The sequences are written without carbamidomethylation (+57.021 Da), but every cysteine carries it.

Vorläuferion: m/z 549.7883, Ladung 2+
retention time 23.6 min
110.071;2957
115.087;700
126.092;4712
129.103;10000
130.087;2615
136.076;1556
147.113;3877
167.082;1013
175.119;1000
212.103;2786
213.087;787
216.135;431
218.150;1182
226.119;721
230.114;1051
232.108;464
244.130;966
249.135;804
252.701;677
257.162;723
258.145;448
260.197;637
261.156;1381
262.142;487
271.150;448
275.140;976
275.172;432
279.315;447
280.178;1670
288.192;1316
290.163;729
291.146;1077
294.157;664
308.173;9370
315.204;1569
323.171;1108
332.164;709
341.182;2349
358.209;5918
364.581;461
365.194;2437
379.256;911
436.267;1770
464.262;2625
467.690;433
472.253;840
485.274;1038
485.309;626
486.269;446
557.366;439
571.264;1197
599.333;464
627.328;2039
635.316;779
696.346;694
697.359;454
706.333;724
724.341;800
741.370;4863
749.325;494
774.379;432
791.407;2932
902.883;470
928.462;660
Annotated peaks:
ion	m/z
y1	147.11
y2	261.16
y3	358.21
y4	472.25
y5	635.32
y7	791.41
y8	928.46
b2	308.17
b3	365.19
b4	464.26
b5	627.33
b6	741.37
y1-18	129.10
y1-17	130.09
y2-17	244.13
y3-17	341.18
y7-17	774.38
b2-18	290.16
b2-17	291.15
b6-17	724.34
a2	280.18
a4	436.27
a5	599.33
int NP	212.10
int HGV	294.16
imm H	110.07
imm Y	136.08
Top hit: (ac)-KHGVYNPNK
Confidence: confident
Modifications: acetylation on the N-terminus | Theoretical neutral mass: 1097.5618 Da | Error: +0.2 ppm | Matched intensity: 69% | Backbone bonds with an ion: 8 of 8 | Protein: Malate dehydrogenase, mitochondrial (MDH2, P40926) | Neutral mass: 1097.562 Da | Order taken from the database: none

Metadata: Organism of origin: Homo sapiens. Recorded for this sample: clinical group: histologically normal; time: adult; material: liver; extract: basic reversed-phase peptide fractionation; method: basic reversed-phase fractionation, LTQ Orbitrap Elite; fraction: 01. The protein sample was treated with trypsin for digestion. Fragmentation used: HCD.